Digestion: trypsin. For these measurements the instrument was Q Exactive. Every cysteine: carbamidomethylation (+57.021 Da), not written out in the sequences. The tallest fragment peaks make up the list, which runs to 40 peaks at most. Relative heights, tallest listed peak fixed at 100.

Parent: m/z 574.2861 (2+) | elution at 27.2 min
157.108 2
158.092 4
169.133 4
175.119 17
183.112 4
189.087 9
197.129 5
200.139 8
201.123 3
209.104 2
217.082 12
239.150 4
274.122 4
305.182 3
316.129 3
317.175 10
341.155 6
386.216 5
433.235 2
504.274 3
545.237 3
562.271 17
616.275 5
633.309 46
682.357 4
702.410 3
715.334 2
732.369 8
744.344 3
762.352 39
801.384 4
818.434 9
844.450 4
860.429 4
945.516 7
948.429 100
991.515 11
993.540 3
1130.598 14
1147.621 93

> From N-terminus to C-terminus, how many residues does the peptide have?
It contains 9 residues.

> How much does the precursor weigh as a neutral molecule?
By the relation M = (m/z − 1.00728) × 2, M is 1146.558 Da.

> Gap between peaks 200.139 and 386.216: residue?
The difference is 186.077, which corresponds to tryptophan (W), residue mass 186.079.

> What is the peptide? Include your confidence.
AKWEAWNSR [almost certain]

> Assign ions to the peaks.
y1 175.119 | y4 562.271 | y5 633.309 | y6 762.352 | y7 948.429 | b2 200.139 | b3 386.216 | y1-18 157.108 | y1-17 158.092 | y5-17 616.275 | y6-18 744.344 | b2-17 183.112 | internal WE 316.129
Another precursor seems to contribute: RFEEAVQLR (2+, m/z 574.31): b6 732.369 | y7 844.450 | b7 860.429 | y8 991.515